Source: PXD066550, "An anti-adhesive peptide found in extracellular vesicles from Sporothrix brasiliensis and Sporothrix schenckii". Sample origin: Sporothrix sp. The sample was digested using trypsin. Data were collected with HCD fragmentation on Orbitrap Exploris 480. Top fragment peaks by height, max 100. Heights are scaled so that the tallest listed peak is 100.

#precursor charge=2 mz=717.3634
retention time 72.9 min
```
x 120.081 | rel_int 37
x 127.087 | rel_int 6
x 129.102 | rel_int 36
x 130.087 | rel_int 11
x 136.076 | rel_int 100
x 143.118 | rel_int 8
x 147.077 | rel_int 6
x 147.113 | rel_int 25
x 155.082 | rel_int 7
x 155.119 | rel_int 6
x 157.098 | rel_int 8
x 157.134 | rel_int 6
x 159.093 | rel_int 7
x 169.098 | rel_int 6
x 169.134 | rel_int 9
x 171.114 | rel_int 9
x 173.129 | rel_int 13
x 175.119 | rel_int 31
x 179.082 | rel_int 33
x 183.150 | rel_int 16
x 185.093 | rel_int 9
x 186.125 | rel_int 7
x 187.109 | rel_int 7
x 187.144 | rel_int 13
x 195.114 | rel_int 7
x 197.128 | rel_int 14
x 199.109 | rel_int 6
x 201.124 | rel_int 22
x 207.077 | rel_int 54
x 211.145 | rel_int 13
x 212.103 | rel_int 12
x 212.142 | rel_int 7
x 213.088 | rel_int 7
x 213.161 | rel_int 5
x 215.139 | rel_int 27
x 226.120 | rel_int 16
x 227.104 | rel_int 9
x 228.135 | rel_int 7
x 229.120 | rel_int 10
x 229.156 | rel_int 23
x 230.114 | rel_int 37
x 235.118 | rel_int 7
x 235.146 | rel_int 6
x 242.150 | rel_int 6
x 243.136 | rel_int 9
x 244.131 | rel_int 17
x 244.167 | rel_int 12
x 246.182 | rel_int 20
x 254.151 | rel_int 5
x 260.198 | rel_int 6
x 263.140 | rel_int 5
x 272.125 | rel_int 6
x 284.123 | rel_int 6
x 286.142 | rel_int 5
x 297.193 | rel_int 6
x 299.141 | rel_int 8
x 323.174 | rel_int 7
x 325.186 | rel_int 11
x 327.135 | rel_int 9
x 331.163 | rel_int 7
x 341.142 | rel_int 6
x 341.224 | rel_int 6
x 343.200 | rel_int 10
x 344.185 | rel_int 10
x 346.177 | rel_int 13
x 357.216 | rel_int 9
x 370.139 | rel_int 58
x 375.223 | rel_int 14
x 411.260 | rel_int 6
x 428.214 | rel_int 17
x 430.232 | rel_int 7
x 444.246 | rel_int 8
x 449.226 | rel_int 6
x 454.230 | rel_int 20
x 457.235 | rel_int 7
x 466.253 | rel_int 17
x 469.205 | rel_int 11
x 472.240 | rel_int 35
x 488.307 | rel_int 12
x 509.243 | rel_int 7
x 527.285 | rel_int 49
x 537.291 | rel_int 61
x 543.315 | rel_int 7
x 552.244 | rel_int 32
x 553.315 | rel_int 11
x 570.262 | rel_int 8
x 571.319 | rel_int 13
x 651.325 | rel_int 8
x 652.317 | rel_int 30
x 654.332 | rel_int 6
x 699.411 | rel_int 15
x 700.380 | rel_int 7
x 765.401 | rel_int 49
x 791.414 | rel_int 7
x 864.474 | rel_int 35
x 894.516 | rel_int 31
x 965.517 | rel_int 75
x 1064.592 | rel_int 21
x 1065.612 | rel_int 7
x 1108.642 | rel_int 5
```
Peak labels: 136.076 is imm. Y | 175.119 is y1 | 179.082 is a1 | 207.077 is b1 | 226.120 is internal APG | 284.123 is internal DAP | 370.139 is b2 | 449.226 is y4-NH3 | 466.253 is y4 | 469.205 is b3 | 537.291 is y5 | 552.244 is b4-H2O | 570.262 is b4 | 652.317 is y6 | 765.401 is y7 | 864.474 is y8 | 965.517 is y9 | 1064.592 is y10
Shortlist: {"[Carbamyl]-YYVTVIDAPGHR": 0.85}
Calculated monoisotopic mass: 1432.7099 Da
Error: +1.6 ppm
Intensity explained: 40%
Bond coverage: 9 of 11
Neutral mass: 1432.712 Da
Stretches of unproven order: P9-H11